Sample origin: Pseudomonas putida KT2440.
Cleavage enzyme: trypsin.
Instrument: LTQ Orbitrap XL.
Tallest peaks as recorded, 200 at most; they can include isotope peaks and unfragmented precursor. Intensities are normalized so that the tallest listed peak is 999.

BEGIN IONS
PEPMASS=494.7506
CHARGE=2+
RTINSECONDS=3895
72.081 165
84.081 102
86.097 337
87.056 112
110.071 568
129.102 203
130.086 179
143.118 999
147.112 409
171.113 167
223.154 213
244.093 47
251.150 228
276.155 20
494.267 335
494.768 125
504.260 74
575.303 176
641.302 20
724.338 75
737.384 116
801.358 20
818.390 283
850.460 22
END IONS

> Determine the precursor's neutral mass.
From (m/z − 1.00728) × 2 we get 987.487 Da.

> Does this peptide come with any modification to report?
No modification to report.

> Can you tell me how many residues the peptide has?
9 amino acid residues.

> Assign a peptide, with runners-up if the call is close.
GLNEADIEK
Est. probability: 99%

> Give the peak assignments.
mz,ion
84.081,K-NH3 immonium
86.097,L/I immonium
87.056,N immonium
129.102,y1-H2O
130.086,y1-NH3
143.118,a2
147.112,y1
171.113,b2
244.093,int(NE)
276.155,y2
575.303,y5
801.358,y7-NH3
818.390,y7